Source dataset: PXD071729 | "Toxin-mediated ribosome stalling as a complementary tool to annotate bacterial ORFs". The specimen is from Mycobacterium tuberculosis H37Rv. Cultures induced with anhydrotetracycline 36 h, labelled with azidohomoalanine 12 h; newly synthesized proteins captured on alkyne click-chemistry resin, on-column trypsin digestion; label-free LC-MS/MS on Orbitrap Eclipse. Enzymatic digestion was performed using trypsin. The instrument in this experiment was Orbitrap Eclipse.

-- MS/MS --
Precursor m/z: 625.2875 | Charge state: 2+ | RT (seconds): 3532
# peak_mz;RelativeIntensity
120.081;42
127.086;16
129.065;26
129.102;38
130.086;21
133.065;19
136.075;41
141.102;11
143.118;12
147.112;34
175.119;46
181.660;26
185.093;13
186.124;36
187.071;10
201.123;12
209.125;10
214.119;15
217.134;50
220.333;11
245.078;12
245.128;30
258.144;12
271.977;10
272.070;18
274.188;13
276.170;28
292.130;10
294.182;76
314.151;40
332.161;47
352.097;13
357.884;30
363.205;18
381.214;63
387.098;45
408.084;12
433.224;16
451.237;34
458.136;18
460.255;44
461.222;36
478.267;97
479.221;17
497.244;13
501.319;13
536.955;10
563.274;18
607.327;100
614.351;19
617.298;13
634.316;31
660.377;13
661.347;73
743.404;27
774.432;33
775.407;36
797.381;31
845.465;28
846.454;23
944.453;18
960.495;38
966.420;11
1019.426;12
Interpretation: EC(cam)DAIC(cam)QVVR (prob. 0.99)
Modified residues: carbamidomethylation on C2 and carbamidomethylation on C6
Precursor error: +1.1 ppm
Share of listed intensity explained: 18%
Backbone bonds with an ion: 7 of 9
Organism: Mycobacterium tuberculosis
Fragment annotation: y1 (175.12); b2-18 (272.07); y2 (274.19); b3-18 (387.10); b4-18 (458.14); y4 (501.32); y5 (661.35); y6 (774.43); y7 (845.47); y8 (960.50)